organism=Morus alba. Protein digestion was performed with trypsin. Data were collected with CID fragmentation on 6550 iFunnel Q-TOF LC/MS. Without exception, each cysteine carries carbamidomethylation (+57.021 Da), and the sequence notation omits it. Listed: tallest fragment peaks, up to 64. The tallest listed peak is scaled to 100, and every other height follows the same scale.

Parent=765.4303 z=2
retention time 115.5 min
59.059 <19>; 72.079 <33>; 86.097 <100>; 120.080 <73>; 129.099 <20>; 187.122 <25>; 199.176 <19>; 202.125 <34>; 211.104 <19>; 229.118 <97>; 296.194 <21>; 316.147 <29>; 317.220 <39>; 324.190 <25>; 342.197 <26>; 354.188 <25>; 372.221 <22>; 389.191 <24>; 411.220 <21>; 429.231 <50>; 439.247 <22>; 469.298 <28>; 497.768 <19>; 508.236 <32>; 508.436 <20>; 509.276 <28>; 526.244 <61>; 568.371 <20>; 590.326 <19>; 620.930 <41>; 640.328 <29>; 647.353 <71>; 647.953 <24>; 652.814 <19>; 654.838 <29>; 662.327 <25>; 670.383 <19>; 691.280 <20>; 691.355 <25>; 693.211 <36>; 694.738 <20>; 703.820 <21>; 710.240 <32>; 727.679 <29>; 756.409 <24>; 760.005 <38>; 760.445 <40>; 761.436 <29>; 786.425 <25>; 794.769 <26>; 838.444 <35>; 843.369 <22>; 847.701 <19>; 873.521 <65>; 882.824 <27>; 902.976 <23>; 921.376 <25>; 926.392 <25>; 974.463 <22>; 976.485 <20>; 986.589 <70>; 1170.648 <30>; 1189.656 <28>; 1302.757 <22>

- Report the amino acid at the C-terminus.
  Residue: lysine (K).

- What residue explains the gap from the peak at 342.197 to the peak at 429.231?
  Gap 87.034: serine (S), residue mass 87.032.

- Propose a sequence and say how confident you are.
  1. EVLSDILLGMAAGLK, 0.99

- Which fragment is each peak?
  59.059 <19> ?; 72.079 <33> imm. V; 86.097 <100> imm. L/I; 120.080 <73> ?; 129.099 <20> ?; 187.122 <25> ?; 199.176 <19> ?; 202.125 <34> ?; 211.104 <19> b2-H2O+; 229.118 <97> b2+; 296.194 <21> ?; 316.147 <29> ?; 317.220 <39> y3+; 324.190 <25> b3-H2O+; 342.197 <26> b3+; 354.188 <25> ?; 372.221 <22> ?; 389.191 <24> ?; 411.220 <21> b4-H2O+; 429.231 <50> b4+; 439.247 <22> ?; 469.298 <28> ?; 497.768 <19> ?; 508.236 <32> ?; 508.436 <20> ?; 509.276 <28> ?; 526.244 <61> b5-H2O+; 568.371 <20> ?; 590.326 <19> y6+; 620.930 <41> ?; 640.328 <29> ?; 647.353 <71> y7+; 647.953 <24> ?; 652.814 <19> ?; 654.838 <29> ?; 662.327 <25> ?; 670.383 <19> ?; 691.280 <20> ?; 691.355 <25> ?; 693.211 <36> ?; 694.738 <20> ?; 703.820 <21> ?; 710.240 <32> ?; 727.679 <29> ?; 756.409 <24> ?; 760.005 <38> ?; 760.445 <40> y8+; 761.436 <29> ?; 786.425 <25> ?; 794.769 <26> ?; 838.444 <35> ?; 843.369 <22> ?; 847.701 <19> ?; 873.521 <65> y9+; 882.824 <27> ?; 902.976 <23> ?; 921.376 <25> ?; 926.392 <25> ?; 974.463 <22> ?; 976.485 <20> ?; 986.589 <70> y10+; 1170.648 <30> y12-H2O+; 1189.656 <28> ?; 1302.757 <22> ?

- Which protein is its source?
  EF-hand domain-containing protein (L484_003233, W9QG68, Morus notabilis), residues 114 to 128.

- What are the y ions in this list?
  y3, y6, y7, y8, y9 and y10.

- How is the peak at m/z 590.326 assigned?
  Identity of m/z 590.326: y6+ - the last 6 residues (MAAGLK), charge 1+.

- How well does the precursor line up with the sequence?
  Error in ppm: -4.8 (calculated m/z 765.4340).